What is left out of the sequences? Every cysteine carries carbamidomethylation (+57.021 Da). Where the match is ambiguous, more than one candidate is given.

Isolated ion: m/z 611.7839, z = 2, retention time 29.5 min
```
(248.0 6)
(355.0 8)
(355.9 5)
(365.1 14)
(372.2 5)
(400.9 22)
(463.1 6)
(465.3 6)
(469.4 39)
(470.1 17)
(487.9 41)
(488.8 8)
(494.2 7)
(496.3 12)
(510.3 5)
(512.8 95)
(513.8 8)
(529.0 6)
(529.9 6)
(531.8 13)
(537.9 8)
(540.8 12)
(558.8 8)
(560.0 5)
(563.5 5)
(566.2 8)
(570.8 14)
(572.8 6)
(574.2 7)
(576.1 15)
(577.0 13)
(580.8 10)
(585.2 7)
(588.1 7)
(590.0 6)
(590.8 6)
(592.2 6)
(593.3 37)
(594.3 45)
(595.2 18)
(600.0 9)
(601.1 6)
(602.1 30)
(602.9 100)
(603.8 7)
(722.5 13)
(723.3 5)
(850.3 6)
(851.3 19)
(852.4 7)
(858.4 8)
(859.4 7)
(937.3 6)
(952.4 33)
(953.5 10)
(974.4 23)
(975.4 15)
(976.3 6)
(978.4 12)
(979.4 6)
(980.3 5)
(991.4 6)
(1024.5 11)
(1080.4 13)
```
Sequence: AAGATEEVESMK 0.99
Molecular formula: C49H83N13O21S; Monoisotopic mass: 1221.5547 Da; Precursor error: -1.2 ppm; Explained intensity: 30%; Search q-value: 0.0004
Assigned peaks: y_3 (365.1); y_4 (494.2); y_5 (593.3); y_7 (851.3); y_8 (952.4); y_10 (1080.4); y_10^2 (540.8); b_5 (372.2); b_9 (858.4); y_10-H2O^2 (531.8); precursor-H2O^2 (602.9); y_7+i (852.4); y_8+i (953.5)

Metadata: Only two runs are present: one labelled as a control and one labelled 'PDSSalt', probably a salt treatment or a different sample type. The enzyme used for digestion was trypsin. Peptide fragmentation: CID. Fragment masses are of low resolution, good to about 0.5 m/z.